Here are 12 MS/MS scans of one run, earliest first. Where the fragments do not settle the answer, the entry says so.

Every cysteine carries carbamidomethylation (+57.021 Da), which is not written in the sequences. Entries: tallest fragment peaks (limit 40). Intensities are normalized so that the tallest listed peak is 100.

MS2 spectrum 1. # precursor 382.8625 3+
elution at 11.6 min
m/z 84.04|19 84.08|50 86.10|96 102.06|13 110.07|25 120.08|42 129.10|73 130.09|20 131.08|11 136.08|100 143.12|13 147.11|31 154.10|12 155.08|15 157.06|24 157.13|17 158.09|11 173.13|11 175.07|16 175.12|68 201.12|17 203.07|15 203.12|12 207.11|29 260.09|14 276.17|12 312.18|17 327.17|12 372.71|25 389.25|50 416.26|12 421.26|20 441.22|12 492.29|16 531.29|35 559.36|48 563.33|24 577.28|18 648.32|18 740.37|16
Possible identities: {"KFMGELEHR": "probable"}
Explained intensity: 35%
Bonds covered: 5 of 8
Measured neutral mass: 1145.566 Da
Peak annotations:
m/z 84.04|19(imm E-H2O) 84.08|50(imm K-NH3) 86.10|96(imm L/I) 102.06|13(imm E) 110.07|25(imm H) 120.08|42(imm F) 129.10|73(none) 130.09|20(none) 131.08|11(none) 136.08|100(none) 143.12|13(none) 147.11|31(none) 154.10|12(none) 155.08|15(none) 157.06|24(none) 157.13|17(none) 158.09|11(y1-NH3) 173.13|11(none) 175.07|16(none) 175.12|68(y1) 201.12|17(none) 203.07|15(none) 203.12|12(none) 207.11|29(none) 260.09|14(none) 276.17|12(b2) 312.18|17(y2) 327.17|12(none) 372.71|25(none) 389.25|50(none) 416.26|12(none) 421.26|20(none) 441.22|12(y3) 492.29|16(none) 531.29|35(none) 559.36|48(none) 563.33|24(none) 577.28|18(none) 648.32|18(none) 740.37|16(y6)

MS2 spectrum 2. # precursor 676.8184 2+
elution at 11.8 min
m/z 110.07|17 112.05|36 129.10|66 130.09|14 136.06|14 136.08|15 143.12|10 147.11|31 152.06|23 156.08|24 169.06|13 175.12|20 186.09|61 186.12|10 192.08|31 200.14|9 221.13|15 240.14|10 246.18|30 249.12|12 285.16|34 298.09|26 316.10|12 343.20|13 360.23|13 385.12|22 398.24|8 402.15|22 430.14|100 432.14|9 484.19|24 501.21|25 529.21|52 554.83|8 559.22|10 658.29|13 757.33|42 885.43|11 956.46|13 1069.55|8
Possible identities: not identified
Measured neutral mass: 1351.622 Da

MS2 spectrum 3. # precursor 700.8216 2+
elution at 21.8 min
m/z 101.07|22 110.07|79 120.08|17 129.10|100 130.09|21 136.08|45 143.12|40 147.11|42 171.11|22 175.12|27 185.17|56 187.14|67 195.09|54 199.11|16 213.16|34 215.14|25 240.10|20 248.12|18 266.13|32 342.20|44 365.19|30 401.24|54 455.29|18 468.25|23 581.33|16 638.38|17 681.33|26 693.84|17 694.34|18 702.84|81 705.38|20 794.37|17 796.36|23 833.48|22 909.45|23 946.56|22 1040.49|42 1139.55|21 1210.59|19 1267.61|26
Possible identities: {"QEYSVSMAGATEK": "possible"}
Measured neutral mass: 1399.629 Da
Peak annotations:
m/z 101.07|22(a1) 110.07|79(none) 120.08|17(none) 129.10|100(y1-H2O) 130.09|21(y1-NH3) 136.08|45(imm Y) 143.12|40(none) 147.11|42(y1) 171.11|22(none) 175.12|27(none) 185.17|56(none) 187.14|67(none) 195.09|54(none) 199.11|16(none) 213.16|34(none) 215.14|25(none) 240.10|20(b2-H2O) 248.12|18(none) 266.13|32(none) 342.20|44(none) 365.19|30(none) 401.24|54(none) 455.29|18(none) 468.25|23(none) 581.33|16(none) 638.38|17(none) 681.33|26(none) 693.84|17(none) 694.34|18(none) 702.84|81(none) 705.38|20(none) 794.37|17(y8) 796.36|23(none) 833.48|22(none) 909.45|23(none) 946.56|22(none) 1040.49|42(none) 1139.55|21(none) 1210.59|19(none) 1267.61|26(none)
Looks chimeric with: LVEILKSDDIKK, 2+, precursor 700.92. Ions: b2 213.16, b3 342.20, b4 455.29, y6 705.38, y7 833.48, y8 946.56

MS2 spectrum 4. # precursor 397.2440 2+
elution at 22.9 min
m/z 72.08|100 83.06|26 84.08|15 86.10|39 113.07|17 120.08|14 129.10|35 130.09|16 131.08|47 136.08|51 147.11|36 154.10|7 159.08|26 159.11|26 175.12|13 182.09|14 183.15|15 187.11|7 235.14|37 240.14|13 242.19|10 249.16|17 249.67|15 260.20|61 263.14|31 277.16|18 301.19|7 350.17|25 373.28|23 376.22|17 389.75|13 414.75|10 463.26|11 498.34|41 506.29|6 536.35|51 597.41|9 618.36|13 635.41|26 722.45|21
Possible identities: {"ASVYILK": "confident"}
Explained intensity: 77%
Bonds covered: 6 of 6
Measured neutral mass: 792.473 Da
Peak annotations:
m/z 72.08|100(imm V) 83.06|26(none) 84.08|15(imm K-NH3) 86.10|39(imm L/I) 113.07|17(none) 120.08|14(none) 129.10|35(y1-H2O) 130.09|16(y1-NH3) 131.08|47(a2) 136.08|51(imm Y) 147.11|36(y1) 154.10|7(none) 159.08|26(b2) 159.11|26(SV-CO internal) 175.12|13(none) 182.09|14(none) 183.15|15(none) 187.11|7(SV internal) 235.14|37(VY-CO internal) 240.14|13(b3-H2O) 242.19|10(y2-H2O) 249.16|17(YI-CO internal) 249.67|15(none) 260.20|61(y2) 263.14|31(VY internal) 277.16|18(YI internal) 301.19|7(none) 350.17|25(SVY internal) 373.28|23(y3) 376.22|17(VYI internal) 389.75|13(none) 414.75|10(none) 463.26|11(SVYI internal) 498.34|41(none) 506.29|6(none) 536.35|51(y4) 597.41|9(none) 618.36|13(none) 635.41|26(y5) 722.45|21(y6)

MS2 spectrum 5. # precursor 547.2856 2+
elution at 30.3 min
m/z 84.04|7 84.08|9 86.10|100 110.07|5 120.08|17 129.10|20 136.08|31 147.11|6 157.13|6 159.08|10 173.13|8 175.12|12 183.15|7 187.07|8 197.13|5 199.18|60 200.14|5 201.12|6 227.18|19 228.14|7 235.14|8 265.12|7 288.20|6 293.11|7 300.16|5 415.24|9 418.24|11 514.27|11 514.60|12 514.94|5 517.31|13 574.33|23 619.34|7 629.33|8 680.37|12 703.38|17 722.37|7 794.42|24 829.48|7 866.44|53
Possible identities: {"ADQVYTQIR": "likely"}
Measured neutral mass: 1092.557 Da
Peak annotations:
m/z 84.04|7(imm Q-NH3) 84.08|9(none) 86.10|100(imm L/I) 110.07|5(none) 120.08|17(none) 129.10|20(none) 136.08|31(imm Y) 147.11|6(none) 157.13|6(none) 159.08|10(a2) 173.13|8(none) 175.12|12(y1) 183.15|7(none) 187.07|8(b2) 197.13|5(none) 199.18|60(none) 200.14|5(none) 201.12|6(none) 227.18|19(none) 228.14|7(none) 235.14|8(none) 265.12|7(none) 288.20|6(y2) 293.11|7(none) 300.16|5(none) 415.24|9(none) 418.24|11(none) 514.27|11(none) 514.60|12(none) 514.94|5(none) 517.31|13(y4) 574.33|23(none) 619.34|7(none) 629.33|8(none) 680.37|12(y5) 703.38|17(none) 722.37|7(none) 794.42|24(none) 829.48|7(none) 866.44|53(none)

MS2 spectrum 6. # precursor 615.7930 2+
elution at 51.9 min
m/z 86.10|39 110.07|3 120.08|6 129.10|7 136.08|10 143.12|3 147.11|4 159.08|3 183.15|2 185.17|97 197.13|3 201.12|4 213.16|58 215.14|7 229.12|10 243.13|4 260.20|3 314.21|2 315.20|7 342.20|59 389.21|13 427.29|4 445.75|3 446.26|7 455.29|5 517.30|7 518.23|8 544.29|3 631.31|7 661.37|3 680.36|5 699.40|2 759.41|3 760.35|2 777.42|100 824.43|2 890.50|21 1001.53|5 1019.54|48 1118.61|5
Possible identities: {"GADYYFEIPR": "possible"}
Measured neutral mass: 1229.571 Da
Peak annotations:
m/z 86.10|39(imm L/I) 110.07|3(none) 120.08|6(imm F) 129.10|7(none) 136.08|10(imm Y) 143.12|3(none) 147.11|4(none) 159.08|3(none) 183.15|2(none) 185.17|97(none) 197.13|3(none) 201.12|4(none) 213.16|58(none) 215.14|7(none) 229.12|10(none) 243.13|4(none) 260.20|3(none) 314.21|2(none) 315.20|7(none) 342.20|59(none) 389.21|13(none) 427.29|4(none) 445.75|3(none) 446.26|7(none) 455.29|5(none) 517.30|7(none) 518.23|8(none) 544.29|3(none) 631.31|7(none) 661.37|3(y5) 680.36|5(none) 699.40|2(none) 759.41|3(none) 760.35|2(none) 777.42|100(none) 824.43|2(y6) 890.50|21(none) 1001.53|5(none) 1019.54|48(none) 1118.61|5(none)
Looks chimeric with: IVELPYAGELK, 2+, precursor 616.35. Ions: y1 147.11, b2 213.16, y2 260.20, b3 342.20, y4 446.26, b4 455.29, y5 517.30, y6 680.36, y7 777.42, y8 890.50, y9 1019.54, y10 1118.61

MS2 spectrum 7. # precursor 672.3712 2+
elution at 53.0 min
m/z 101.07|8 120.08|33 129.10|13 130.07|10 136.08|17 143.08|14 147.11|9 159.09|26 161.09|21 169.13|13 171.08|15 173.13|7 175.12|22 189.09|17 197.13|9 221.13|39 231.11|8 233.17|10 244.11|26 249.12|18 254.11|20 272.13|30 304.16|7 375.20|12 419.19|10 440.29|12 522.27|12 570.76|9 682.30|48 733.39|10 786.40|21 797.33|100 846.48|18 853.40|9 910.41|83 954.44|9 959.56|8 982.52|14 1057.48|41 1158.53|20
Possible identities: {"AGANAICELLALK": "likely"}
Measured neutral mass: 1342.728 Da
Peak annotations:
m/z 101.07|8(a2) 120.08|33(none) 129.10|13(y1-H2O) 130.07|10(none) 136.08|17(none) 143.08|14(none) 147.11|9(y1) 159.09|26(none) 161.09|21(none) 169.13|13(none) 171.08|15(none) 173.13|7(none) 175.12|22(none) 189.09|17(none) 197.13|9(none) 221.13|39(none) 231.11|8(none) 233.17|10(none) 244.11|26(none) 249.12|18(none) 254.11|20(none) 272.13|30(none) 304.16|7(none) 375.20|12(none) 419.19|10(none) 440.29|12(none) 522.27|12(none) 570.76|9(none) 682.30|48(none) 733.39|10(none) 786.40|21(none) 797.33|100(none) 846.48|18(y7) 853.40|9(none) 910.41|83(none) 954.44|9(none) 959.56|8(y8) 982.52|14(none) 1057.48|41(none) 1158.53|20(none)

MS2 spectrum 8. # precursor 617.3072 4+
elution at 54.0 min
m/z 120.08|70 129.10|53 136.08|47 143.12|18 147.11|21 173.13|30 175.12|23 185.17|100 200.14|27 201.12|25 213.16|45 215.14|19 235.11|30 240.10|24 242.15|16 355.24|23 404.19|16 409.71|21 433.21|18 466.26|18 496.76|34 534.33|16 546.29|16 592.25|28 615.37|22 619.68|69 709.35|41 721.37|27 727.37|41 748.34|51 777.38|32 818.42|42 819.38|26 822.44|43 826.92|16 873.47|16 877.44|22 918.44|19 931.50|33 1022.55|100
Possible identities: {"EQLENVTVADALKHPNWDMGAK": "possible"}
Measured neutral mass: 2465.200 Da
Peak annotations:
m/z 120.08|70(none) 129.10|53(y1-H2O) 136.08|47(none) 143.12|18(none) 147.11|21(y1) 173.13|30(none) 175.12|23(none) 185.17|100(none) 200.14|27(y2-H2O) 201.12|25(y2-NH3) 213.16|45(none) 215.14|19(none) 235.11|30(none) 240.10|24(b2-H2O) 242.15|16(none) 355.24|23(none) 404.19|16(none) 409.71|21(none) 433.21|18(none) 466.26|18(none) 496.76|34(none) 534.33|16(none) 546.29|16(none) 592.25|28(none) 615.37|22(none) 619.68|69(none) 709.35|41(none) 721.37|27(none) 727.37|41(none) 748.34|51(none) 777.38|32(y14 2+) 818.42|42(none) 819.38|26(none) 822.44|43(none) 826.92|16(y15 2+) 873.47|16(none) 877.44|22(y16 2+) 918.44|19(none) 931.50|33(none) 1022.55|100(none)
Looks chimeric with: LVSILYIGDNK, 2+, precursor 617.86. Ions: b2 213.16, y4 433.21, y5 546.29, y6 709.35, y7 822.44, y9 1022.55

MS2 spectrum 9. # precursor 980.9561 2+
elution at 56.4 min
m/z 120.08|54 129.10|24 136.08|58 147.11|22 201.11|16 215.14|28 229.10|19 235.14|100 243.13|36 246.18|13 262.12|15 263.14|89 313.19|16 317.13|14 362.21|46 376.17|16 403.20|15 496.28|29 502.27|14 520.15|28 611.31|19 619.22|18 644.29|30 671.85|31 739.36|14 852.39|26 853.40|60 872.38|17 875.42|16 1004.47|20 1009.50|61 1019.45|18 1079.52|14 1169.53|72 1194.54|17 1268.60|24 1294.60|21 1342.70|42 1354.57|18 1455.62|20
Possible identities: no confident match
Measured neutral mass: 1959.898 Da
Some peaks fit a peptide that may have been co-isolated: YVVMSAPSKDDTPMFVCGVNQDSYVK, 3+, precursor 979.79. Ions: y1 147.11, y2 246.18, b2 263.14, b3 362.21, y4 496.28, y5 611.31, y6 739.36, y7 853.40, y9 1009.50, y10 1169.53, y11 1268.60, b12 1294.60

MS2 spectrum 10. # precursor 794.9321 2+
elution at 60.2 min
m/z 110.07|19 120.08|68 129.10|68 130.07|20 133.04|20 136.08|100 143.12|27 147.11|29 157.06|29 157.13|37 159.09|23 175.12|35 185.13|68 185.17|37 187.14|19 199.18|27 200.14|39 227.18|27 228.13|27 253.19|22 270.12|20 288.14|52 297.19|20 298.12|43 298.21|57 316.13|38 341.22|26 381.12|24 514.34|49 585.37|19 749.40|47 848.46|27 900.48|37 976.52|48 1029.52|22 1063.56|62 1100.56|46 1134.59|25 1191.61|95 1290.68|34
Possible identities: unassigned
Measured neutral mass: 1587.850 Da

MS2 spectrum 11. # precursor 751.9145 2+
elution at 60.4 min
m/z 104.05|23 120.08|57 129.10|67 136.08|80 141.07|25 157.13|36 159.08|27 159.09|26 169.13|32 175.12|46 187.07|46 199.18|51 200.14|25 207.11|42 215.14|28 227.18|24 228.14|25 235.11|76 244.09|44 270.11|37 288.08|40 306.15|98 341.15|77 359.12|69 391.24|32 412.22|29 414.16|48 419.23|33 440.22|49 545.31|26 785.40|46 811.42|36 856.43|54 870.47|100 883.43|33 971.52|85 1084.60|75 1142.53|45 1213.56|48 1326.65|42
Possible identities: {"YAAIITPIDIAGER": "confident"}
Explained intensity: 37%
Bonds covered: 7 of 13
Measured neutral mass: 1501.814 Da
Peak annotations:
m/z 104.05|23(none) 120.08|57(none) 129.10|67(none) 136.08|80(imm Y) 141.07|25(none) 157.13|36(none) 159.08|27(none) 159.09|26(none) 169.13|32(none) 175.12|46(y1) 187.07|46(none) 199.18|51(none) 200.14|25(none) 207.11|42(a2) 215.14|28(none) 227.18|24(none) 228.14|25(none) 235.11|76(b2) 244.09|44(none) 270.11|37(none) 288.08|40(none) 306.15|98(b3) 341.15|77(none) 359.12|69(none) 391.24|32(a4) 412.22|29(none) 414.16|48(none) 419.23|33(b4) 440.22|49(none) 545.31|26(y5) 785.40|46(none) 811.42|36(none) 856.43|54(none) 870.47|100(y8) 883.43|33(none) 971.52|85(y9) 1084.60|75(y10) 1142.53|45(none) 1213.56|48(none) 1326.65|42(none)
Looks chimeric with: ADGDMPDGAVLATDDWHEIAR, 3+, precursor 752.34. Ions: b2 187.07, b3 244.09, b4 359.12, y6 811.42, y9 1142.53, y10 1213.56, y11 1326.65

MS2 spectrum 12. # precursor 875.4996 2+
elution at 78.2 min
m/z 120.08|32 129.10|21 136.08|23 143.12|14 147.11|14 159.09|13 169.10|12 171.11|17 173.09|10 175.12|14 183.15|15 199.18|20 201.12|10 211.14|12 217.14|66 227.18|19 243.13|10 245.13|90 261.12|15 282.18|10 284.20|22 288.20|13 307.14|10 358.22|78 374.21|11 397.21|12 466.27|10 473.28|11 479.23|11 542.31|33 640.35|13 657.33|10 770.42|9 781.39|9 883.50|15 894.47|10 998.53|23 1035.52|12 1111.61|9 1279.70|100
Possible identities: not identified
Measured neutral mass: 1748.985 Da

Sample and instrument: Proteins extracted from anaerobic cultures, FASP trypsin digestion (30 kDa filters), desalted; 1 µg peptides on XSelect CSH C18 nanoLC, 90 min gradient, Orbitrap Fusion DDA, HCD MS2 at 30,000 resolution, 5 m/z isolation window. Experimental condition: organism: mouse cecal microbiota; treatment: 100% U-13C glucose labelling; medium: deoxygenated M9 medium with 0.3 g/L sodium thioglycolate; setting: anaerobic incubation. The peptides result from digestion with trypsin. The fragmentation method was HCD, and the measurements were made on Orbitrap Fusion Lumos.